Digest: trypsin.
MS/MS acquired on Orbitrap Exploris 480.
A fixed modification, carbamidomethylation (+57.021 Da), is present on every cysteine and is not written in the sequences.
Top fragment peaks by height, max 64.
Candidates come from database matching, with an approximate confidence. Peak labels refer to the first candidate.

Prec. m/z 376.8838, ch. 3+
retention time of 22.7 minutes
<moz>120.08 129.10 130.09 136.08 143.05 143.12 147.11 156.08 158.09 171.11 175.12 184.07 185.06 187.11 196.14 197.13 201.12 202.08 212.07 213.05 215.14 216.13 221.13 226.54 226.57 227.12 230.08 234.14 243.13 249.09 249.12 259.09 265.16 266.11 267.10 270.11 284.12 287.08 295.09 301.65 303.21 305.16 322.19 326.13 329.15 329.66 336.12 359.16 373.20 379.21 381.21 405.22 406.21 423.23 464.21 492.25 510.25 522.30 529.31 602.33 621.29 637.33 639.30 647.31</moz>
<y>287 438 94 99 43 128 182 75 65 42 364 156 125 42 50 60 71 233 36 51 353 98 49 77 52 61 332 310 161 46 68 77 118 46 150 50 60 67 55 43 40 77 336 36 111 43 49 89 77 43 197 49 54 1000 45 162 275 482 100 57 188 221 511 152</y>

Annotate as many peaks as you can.
y1+ +R at 175.12, y5+ at 602.33, y7++ +DK at 423.23, y9++ +VL at 529.31, b2+ +AV at 171.11, y1-NH3+ at 158.09, b4-H2O+ at 381.21, a2+ at 143.12

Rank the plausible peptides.
AVLDKEQGLR
Reliability: probable, 95%

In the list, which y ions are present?
y1, y5, y7 and y9.